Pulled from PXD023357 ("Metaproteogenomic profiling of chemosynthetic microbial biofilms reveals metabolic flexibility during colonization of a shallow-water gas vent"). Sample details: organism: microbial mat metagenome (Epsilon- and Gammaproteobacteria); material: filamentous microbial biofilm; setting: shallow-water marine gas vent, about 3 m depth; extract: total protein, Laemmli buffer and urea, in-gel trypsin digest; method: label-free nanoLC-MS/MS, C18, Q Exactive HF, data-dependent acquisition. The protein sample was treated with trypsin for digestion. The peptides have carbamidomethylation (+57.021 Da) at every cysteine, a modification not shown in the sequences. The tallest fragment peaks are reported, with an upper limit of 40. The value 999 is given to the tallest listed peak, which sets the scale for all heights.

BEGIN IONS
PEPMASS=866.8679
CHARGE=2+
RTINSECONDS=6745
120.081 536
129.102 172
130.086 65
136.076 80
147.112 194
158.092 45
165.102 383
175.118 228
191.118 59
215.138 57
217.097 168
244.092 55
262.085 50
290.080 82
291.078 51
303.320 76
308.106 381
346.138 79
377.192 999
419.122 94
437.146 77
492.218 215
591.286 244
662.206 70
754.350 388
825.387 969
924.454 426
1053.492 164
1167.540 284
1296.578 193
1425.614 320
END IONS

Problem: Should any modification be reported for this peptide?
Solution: Yes. To be listed: oxidation on W12.

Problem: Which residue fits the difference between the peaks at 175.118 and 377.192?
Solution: Delta = 202.074; match: tryptophan (W) with oxidation (residue mass 202.074).

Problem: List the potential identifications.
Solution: FCEENEVAYVDW(+15.99)R
ID confidence: probable

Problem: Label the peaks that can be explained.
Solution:
mz,ion
120.081,imm F
136.076,imm Y
158.092,y1-NH3
175.118,y1
244.092,EN internal
262.085,CE-CO internal
290.080,CE internal
308.106,b2
377.192,y2
419.122,CEE internal
437.146,b3
492.218,y3
591.286,y4
754.350,y5
825.387,y6
924.454,y7
1053.492,y8
1167.540,y9
1296.578,y10
1425.614,y11